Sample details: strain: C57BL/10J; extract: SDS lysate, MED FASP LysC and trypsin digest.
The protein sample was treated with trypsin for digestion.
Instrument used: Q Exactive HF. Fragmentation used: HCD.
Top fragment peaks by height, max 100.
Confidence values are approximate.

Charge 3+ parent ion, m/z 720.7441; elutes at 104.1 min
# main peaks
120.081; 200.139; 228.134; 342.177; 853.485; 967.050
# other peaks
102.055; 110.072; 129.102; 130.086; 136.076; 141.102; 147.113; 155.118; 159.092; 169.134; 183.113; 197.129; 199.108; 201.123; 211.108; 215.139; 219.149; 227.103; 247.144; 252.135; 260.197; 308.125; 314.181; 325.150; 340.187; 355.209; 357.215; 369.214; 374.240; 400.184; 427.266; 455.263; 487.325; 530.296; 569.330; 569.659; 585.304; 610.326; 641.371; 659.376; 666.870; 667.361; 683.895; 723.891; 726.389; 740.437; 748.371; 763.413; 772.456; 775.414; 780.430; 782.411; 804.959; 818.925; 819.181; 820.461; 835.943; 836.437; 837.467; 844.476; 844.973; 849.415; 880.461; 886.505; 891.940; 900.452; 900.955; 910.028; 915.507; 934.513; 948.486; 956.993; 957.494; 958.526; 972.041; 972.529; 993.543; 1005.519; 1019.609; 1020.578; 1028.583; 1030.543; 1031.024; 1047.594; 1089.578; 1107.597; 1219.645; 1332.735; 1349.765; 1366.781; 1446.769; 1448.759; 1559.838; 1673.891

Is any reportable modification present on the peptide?
No modification to report.

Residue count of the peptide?
It contains 19 residues.

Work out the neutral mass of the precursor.
The expression (m/z − 1.00728) × 3 evaluates to 2159.210 Da.

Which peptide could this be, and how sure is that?
NINLPEIPRNINIGDLNIK, 99%

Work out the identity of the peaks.
- 102.055: imm. E
- 129.102: y1-18
- 130.086: y1-17
- 147.113: y1
- 199.108: PE-28 internal
- 200.139: a2
- 211.108: b2-17
- 227.103: PE internal
- 228.134: b2
- 260.197: y2
- 314.181: a3
- 325.150: b3-17
- 340.187: LPE internal
- 342.177: b3
- 357.215: y3-17
- 374.240: y3
- 400.184: NIGD internal
- 427.266: a4
- 455.263: b4
- 487.325: y4
- 659.376: y6
- 683.895: y12^2+
- 740.437: y13^2+
- 772.456: y7
- 804.959: y14^2+
- 844.476: y15-18^2+
- 844.973: y15-17^2+
- 853.485: y15^2+
- 886.505: y8
- 910.028: y16^2+
- 958.526: y17-17^2+
- 967.050: y17^2+
- 1047.594: b9
- 1349.765: y12-17
- 1366.781: y12
- 1673.891: b15

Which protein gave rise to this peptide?
AP-3 complex subunit sigma-2 (Ap3s2, Q8BSZ2), residues 167 to 185.